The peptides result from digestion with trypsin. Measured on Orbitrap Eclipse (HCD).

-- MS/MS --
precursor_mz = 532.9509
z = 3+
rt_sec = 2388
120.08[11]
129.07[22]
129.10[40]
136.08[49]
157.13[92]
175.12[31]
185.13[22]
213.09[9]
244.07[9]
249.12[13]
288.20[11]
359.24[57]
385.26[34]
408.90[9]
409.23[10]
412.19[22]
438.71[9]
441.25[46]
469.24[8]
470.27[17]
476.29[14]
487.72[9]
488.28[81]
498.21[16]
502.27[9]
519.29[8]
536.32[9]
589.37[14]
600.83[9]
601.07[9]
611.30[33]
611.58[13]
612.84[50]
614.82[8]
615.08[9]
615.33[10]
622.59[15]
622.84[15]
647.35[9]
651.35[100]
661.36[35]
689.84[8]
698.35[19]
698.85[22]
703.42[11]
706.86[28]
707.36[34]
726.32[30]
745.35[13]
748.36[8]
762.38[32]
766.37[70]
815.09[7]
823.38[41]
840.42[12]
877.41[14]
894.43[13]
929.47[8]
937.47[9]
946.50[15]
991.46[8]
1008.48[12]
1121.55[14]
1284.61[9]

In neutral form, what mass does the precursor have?
The value is 1595.831 Da, the product of (m/z − 1.00728) and 3.

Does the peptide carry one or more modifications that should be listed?
No, none.

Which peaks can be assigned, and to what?
imm(Y) at 136.08, a_2 at 157.13, y_1 at 175.12, b_2 at 185.13, y_2 at 288.20, y_3 at 359.24, y_7-H2O++ at 438.71, y_4-H2O at 470.27, b_4 at 476.29, y_4 at 488.28, int(KYLN) at 519.29, b_5 at 589.37, y_5 at 651.35, y_11-NH3++ at 698.35, y_11-NH3++ M+1 at 698.85, b_6 at 703.42, y_11++ at 706.86, y_11++ M+1 at 707.36, y_6-H2O at 748.36, y_6 at 766.37, y_7-NH3 at 877.41, y_7 at 894.43, b_8-NH3 at 929.47, b_8 at 946.50, y_8-NH3 at 991.46, y_8 at 1008.48, y_9 at 1121.55

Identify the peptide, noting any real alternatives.
AIKYLNQDYEALR, 99%